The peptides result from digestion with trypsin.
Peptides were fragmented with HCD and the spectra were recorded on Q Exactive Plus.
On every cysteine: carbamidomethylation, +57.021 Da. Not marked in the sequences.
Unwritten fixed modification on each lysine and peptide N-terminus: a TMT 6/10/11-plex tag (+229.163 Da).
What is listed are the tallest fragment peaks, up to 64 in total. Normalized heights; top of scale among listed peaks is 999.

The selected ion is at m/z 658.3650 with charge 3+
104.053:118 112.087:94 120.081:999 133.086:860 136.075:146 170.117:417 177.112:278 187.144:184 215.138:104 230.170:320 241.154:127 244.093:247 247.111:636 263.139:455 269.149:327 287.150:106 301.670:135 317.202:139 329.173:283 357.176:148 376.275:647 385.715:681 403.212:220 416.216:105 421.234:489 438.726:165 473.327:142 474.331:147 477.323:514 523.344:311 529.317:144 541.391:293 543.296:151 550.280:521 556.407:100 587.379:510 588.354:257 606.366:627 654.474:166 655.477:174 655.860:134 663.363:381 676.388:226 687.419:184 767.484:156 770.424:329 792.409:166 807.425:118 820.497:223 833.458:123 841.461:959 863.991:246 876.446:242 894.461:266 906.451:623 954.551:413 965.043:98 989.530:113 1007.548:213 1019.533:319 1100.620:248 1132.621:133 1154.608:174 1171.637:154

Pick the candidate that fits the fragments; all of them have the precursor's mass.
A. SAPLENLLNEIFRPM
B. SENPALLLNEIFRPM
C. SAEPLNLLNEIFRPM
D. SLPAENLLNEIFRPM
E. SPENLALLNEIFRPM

E, which is SPENLALLNEIFRPM. Count the b and y ions that match: 12 for A, 12 for B, 12 for C, 12 for D and 14 for E.

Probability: 99%
Labelled peaks: 247.111 = y2 | 403.212 = y3 | 550.280 = y4 | 663.363 = y5 | 792.409 = y6 | 906.451 = y7 | 1019.533 = y8 | 1132.621 = y9 | 317.202 = b1 | 543.296 = b3 | 770.424 = b5 | 841.461 = b6 | 954.551 = b7 | 863.991 = b13^2 | 357.176 = internal ENL | 104.053 = imm. M | 112.087 = imm. R-NH3 | 120.081 = imm. F | 230.170 = whole tag